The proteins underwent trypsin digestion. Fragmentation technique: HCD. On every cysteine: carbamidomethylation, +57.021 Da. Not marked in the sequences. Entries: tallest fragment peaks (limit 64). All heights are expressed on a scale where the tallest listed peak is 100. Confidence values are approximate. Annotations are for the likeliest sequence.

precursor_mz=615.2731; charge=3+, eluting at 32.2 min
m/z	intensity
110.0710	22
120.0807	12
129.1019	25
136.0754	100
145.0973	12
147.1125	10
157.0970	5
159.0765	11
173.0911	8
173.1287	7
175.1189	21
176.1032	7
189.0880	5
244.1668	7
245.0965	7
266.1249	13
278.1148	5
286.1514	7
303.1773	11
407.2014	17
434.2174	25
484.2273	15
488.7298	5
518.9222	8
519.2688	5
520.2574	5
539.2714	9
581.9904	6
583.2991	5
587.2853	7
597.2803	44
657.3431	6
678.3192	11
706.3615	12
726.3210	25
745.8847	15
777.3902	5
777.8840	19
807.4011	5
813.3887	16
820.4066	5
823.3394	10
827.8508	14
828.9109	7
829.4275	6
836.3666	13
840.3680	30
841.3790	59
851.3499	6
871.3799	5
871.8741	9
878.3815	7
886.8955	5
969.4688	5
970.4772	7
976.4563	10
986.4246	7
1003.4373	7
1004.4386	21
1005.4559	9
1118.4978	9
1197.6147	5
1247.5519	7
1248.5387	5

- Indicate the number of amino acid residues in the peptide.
  14 residues.

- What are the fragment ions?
  136.0754 imm. Y
841.3790 b7
597.2803 y4
840.3680 y6
434.2174 y3
726.3210 y5
175.1189 y1
1004.4386 b8
813.3887 a7
827.8508 y12-NH3++
836.3666 y12++
145.0973 a2
678.3192 b6
303.1773 y2
823.3394 y6-NH3
976.4563 a8
1118.4978 b9
173.0911 b2
1003.4373 y7
986.4246 b8-H2O
1247.5519 b10
878.3815 y13-NH3++
286.1514 y2-NH3
278.1148 internal-YN
886.8955 y13++

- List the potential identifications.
  ATYREGYYNEYMQR (prob. 99%)

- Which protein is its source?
  Phosphoethanolamine/phosphocholine phosphatase (Phospho1, Q8R2H9, Mus musculus), residues 61 to 74; number of other genes with the same peptide: 1.

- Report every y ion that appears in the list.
  y1, y2, y3, y4, y5, y6, y7, y12 and y13.